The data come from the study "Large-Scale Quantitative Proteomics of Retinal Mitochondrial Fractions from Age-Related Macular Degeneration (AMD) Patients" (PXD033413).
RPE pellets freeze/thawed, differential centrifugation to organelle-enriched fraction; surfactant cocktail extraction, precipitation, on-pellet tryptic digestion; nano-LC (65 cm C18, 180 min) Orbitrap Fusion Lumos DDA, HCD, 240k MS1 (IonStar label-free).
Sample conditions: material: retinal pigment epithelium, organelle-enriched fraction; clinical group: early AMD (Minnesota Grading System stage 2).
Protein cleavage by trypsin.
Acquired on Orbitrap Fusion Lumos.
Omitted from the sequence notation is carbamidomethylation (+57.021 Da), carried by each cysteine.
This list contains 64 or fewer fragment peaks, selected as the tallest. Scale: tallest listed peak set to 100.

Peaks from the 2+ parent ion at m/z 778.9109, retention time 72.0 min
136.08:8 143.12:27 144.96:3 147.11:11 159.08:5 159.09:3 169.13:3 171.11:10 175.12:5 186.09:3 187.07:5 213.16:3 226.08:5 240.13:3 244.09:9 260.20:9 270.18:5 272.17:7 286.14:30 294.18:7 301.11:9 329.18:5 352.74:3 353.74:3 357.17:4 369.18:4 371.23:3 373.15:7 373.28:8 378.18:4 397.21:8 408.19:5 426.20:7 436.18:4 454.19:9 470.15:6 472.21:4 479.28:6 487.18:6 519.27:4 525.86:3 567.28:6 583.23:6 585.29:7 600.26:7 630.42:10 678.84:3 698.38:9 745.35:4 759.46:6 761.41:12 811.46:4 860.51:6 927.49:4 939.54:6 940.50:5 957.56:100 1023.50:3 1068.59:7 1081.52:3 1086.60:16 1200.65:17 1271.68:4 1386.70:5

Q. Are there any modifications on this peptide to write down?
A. No, nothing to report.

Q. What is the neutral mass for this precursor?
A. From (m/z − 1.00728) × 2 we get 1555.807 Da.

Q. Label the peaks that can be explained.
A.
147.11 → y1 +K
260.20 → y2 +L
373.28 → y3 +L
630.42 → y6 +GSI
759.46 → y7 +E
860.51 → y8 +T
957.56 → y9 +P
479.28 → y9++
1086.60 → y10 +E
1200.65 → y11 +N
1271.68 → y12 +A
1386.70 → y13 +D
171.11 → b2 +GI
286.14 → b3 +D
357.17 → b4 +A
600.26 → b6 +NE
371.23 → y7-H2O++
939.54 → y9-H2O
1068.59 → y10-H2O
454.19 → b5-NH3
583.23 → b6-NH3
143.12 → a2
329.18 → a4
159.08 → DA-CO internal
186.09 → AN internal
187.07 → DA internal
226.08 → NE-H2O internal
244.09 → NE internal
301.11 → DAN internal
472.21 → PTEGS internal
585.29 → PTEGSI internal

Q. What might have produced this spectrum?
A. {"GIDANEPTEGSILLK": "99%"}

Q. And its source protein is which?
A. Sodium/hydrogen exchanger 9B2 (SLC9B2, Q86UD5), residues 39 to 53.

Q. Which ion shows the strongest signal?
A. That's y9 at m/z 957.56, in other words the last 9 residues (PTEGSILLK), charge 1+.

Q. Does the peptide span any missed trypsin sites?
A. Missed sites: 0.

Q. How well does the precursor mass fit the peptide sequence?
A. From the calculated m/z, 778.9120, an error of -1.4 ppm follows.